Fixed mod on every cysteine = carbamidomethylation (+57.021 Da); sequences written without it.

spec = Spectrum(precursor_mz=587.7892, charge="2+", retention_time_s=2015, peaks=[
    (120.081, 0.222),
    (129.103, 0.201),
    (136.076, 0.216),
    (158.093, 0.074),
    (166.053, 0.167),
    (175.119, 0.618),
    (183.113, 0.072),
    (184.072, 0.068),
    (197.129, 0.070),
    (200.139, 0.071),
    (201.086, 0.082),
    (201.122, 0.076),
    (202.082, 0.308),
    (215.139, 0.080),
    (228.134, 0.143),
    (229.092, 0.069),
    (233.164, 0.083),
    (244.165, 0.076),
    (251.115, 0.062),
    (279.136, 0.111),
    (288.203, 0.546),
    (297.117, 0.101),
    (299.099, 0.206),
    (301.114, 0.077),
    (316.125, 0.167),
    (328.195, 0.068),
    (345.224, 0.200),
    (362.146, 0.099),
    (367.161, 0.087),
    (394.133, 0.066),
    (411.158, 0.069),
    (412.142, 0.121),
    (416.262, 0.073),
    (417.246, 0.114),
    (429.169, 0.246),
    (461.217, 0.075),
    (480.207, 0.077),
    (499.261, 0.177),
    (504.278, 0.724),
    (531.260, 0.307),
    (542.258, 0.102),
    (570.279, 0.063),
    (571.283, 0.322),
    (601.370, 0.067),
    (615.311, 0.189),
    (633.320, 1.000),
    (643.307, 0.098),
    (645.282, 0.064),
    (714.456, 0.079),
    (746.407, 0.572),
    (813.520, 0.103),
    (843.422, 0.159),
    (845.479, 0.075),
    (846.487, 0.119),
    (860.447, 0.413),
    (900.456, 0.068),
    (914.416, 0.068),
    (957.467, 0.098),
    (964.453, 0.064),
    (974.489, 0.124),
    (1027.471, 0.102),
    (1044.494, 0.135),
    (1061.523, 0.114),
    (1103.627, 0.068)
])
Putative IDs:
1. (ac)-ASNNLESEIR: 99%
Mods: acetylation on the N-terminus
Molecular formula: C47H79N15O20
Calculated mass: 1173.5626 Da
Precursor mass error: +1.1 ppm
Bonds covered: 9 of 9
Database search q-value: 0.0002
Stretches of unproven order: none
Assigned peaks: {"175.119": "y1 +R", "288.203": "y2 +I", "417.246": "y3 +E", "504.278": "y4 +S", "633.320": "y5 +E", "746.407": "y6 +L", "860.447": "y7 +N", "974.489": "y8 +N", "1061.523": "y9 +S", "531.260": "y9++", "201.086": "b2 +(ac)-AS", "429.169": "b4 +NN", "542.258": "b5 +L", "158.093": "y1-NH3", "615.311": "y5-H2O", "843.422": "y7-NH3", "957.467": "y8-NH3", "1044.494": "y9-NH3", "297.117": "b3-H2O", "411.158": "b4-H2O", "184.072": "int(SN-H2O)", "200.139": "int(NL-CO)", "202.082": "int(SN)", "228.134": "int(NL)", "229.092": "int(NN)", "316.125": "int(SNN)"}

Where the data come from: The sample was digested using trypsin. The spectra were recorded with HCD fragmentation.